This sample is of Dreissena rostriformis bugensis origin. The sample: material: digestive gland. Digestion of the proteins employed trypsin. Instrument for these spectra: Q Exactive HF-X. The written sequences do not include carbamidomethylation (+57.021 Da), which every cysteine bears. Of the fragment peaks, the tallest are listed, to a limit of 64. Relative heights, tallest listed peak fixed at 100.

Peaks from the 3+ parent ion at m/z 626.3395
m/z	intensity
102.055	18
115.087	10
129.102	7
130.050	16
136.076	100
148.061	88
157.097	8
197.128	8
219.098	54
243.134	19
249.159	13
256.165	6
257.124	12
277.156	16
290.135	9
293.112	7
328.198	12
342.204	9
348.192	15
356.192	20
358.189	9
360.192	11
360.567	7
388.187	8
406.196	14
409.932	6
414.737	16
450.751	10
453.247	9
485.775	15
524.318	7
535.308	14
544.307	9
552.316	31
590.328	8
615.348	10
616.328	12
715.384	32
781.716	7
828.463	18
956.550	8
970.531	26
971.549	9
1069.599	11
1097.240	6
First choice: VGAGAPVYLAAVLEYLAAE
Probability correct: 99%
Molecular formula: C88H137N19O26 | Precursor error: -0.8 ppm | Cleavages seen: 11 of 18
Peak annotations:
m/z 102.055: imm. E
m/z 129.102: a2
m/z 130.050: y1-H2O
m/z 136.076: imm. Y
m/z 148.061: y1
m/z 157.097: b2
m/z 197.128: int. PV
m/z 219.098: y2
m/z 243.134: int. LE
m/z 249.159: int. YL-CO
m/z 256.165: int. LAA
m/z 257.124: int. GAGA
m/z 277.156: int. YL
m/z 290.135: y3
m/z 293.112: int. EY
m/z 328.198: a5
m/z 342.204: int. VLE
m/z 348.192: int. YLA
m/z 356.192: b5
m/z 360.192: int. PVY
m/z 388.187: int. LEY-H2O
m/z 406.196: int. LEY
m/z 453.247: b6
m/z 524.318: a7
m/z 552.316: b7
m/z 615.348: int. PVYLAA
m/z 715.384: b8
m/z 828.463: b9
m/z 970.531: b11
m/z 1069.599: b12